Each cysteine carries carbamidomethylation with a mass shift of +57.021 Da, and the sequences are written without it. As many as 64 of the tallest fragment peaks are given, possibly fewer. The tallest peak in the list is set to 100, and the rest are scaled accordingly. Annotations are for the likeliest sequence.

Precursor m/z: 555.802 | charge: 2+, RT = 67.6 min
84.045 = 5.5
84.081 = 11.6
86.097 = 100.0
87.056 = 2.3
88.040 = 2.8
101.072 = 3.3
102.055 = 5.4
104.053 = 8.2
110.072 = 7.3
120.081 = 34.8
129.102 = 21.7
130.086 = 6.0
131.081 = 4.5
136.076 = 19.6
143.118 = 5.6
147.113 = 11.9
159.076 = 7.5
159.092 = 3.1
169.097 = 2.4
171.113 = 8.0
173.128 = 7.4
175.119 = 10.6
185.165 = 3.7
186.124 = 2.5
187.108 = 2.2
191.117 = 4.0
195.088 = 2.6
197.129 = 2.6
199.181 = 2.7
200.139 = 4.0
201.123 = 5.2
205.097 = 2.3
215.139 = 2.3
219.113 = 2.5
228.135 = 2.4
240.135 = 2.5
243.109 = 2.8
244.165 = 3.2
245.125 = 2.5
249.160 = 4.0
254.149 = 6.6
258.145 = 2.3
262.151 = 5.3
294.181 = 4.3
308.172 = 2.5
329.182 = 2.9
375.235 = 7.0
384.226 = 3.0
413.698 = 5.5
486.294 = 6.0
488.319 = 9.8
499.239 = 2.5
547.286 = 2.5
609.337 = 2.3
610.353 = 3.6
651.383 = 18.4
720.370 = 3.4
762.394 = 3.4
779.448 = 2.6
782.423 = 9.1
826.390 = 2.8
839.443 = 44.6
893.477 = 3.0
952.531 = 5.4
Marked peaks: 175.119 [y(1) +R]; 262.151 [y(2) +S]; 375.235 [y(3) +I]; 488.319 [y(4) +L]; 651.383 [y(5) +Y]; 782.423 [y(6) +M]; 839.443 [y(7) +G]; 952.531 [y(8) +I]; 159.076 [b(2) +AS]; 329.182 [b(4) +IG]; 245.125 [y(2)-NH3]; 254.149 [b(3)-H2O]; 131.081 [a(2)]; 244.165 [a(3)]; 547.286 [parent-NH3(2+)]; 143.118 [int(IG-CO)]; 171.113 [int(IG)]; 173.128 [int(SI-CO)]; 201.123 [int(SI)]; 240.135 [int(SIG-H2O)]; 258.145 [int(SIG)]; 86.097 [immonium L/I]; 104.053 [immonium M]; 136.076 [immonium Y]
ID: ASIGMYLISR
P(correct): 99%
Alternative assignments: nothing close
Mods: none | Elemental formula: C49H83N13O14S | Calculated mass: 1109.5903 Da | Matched intensity: 59% | Bond coverage: 8 of 9 | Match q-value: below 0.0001 | Measured neutral mass: 1109.589 Da | Order not fixed by the main ion series: A1-S2

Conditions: Species sampled: Nasonia vitripennis. Digestion enzyme: trypsin. MS used: Q Exactive HF.